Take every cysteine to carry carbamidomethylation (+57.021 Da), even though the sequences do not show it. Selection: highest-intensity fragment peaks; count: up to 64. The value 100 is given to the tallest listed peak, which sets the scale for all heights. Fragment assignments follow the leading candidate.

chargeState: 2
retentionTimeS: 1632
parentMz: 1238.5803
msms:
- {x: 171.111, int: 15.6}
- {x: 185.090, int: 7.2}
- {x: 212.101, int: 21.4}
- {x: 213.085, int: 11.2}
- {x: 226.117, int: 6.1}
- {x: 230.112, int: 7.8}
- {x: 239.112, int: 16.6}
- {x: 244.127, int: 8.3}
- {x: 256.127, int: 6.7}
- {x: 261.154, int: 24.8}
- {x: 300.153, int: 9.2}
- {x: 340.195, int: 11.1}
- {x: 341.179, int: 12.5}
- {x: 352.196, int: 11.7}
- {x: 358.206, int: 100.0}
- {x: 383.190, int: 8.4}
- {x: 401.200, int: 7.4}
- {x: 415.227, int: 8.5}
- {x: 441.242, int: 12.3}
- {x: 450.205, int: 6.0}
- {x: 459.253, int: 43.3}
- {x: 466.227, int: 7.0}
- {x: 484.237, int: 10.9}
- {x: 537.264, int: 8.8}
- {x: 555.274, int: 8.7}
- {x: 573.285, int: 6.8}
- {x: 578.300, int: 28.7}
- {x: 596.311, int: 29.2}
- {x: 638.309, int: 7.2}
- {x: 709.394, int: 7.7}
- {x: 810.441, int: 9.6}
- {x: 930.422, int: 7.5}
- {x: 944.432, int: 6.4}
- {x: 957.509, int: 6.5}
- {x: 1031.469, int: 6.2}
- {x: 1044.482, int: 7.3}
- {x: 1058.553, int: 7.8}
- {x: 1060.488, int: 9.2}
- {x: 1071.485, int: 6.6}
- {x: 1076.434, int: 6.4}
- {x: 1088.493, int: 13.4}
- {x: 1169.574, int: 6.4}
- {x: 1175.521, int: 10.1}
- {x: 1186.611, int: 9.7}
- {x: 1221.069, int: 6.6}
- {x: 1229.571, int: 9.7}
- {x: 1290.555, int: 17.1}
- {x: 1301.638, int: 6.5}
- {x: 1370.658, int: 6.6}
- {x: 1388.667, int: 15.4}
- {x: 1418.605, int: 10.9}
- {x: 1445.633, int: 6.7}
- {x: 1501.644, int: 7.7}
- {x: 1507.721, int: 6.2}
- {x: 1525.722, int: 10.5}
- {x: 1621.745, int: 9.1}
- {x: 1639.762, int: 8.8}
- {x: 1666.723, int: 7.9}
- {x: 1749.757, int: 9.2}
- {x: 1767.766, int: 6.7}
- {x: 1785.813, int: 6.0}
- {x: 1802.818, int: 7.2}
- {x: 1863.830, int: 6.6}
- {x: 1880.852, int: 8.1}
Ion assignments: 261.154 = y2 | 358.206 = y3 | 459.253 = y4 | 596.311 = y5 | 709.394 = y6 | 810.441 = y7 | 957.509 = y8 | 1058.553 = y9 | 1186.611 = y10 | 1301.638 = y11 | 1388.667 = y12 | 1525.722 = y13 | 1639.762 = y14 | 1802.818 = y15 | 171.111 = b2 | 300.153 = b3 | 401.200 = b4 | 573.285 = b6 | 1088.493 = b10 | 1175.521 = b11 | 1290.555 = b12 | 1418.605 = b13 | 1666.723 = b15 | 1767.766 = b16 | 1880.852 = b17 | 244.127 = y2-NH3 | 340.195 = y3-H2O | 341.179 = y3-NH3 | 441.242 = y4-H2O | 578.300 = y5-H2O | 1370.658 = y12-H2O | 1507.721 = y13-H2O | 1785.813 = y15-NH3 | 383.190 = b4-H2O | 484.237 = b5-H2O | 555.274 = b6-H2O | 1501.644 = b14-H2O | 1749.757 = b16-H2O | 1863.830 = b17-NH3 | 1229.571 = p-H2O++ | 212.101 = internal PN | 230.112 = internal QT | 239.112 = internal HT | 352.196 = internal TIH | 450.205 = internal HTPN
Assignment: GLETTATYNHSDQTFTIHTPNK
P(correct): 99%
PTMs: none
Calculated mass: 2475.1666 Da
Precursor error: -8.3 ppm
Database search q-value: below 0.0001
From protein: acyl-CoA oxidase (Fjoh_3394, A5FEF7)
Residues: 280-301
Taxon: Flavobacterium johnsoniae

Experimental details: Taxon: Flavobacterium johnsoniae UW101. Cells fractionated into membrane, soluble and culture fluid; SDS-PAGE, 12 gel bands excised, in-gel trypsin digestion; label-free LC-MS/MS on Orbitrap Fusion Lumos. Sample conditions: strain: UW101; material: soluble fraction; extract: SDS-PAGE gel bands, trypsin digest. Protease used: trypsin. Source instrument: Orbitrap Fusion Lumos.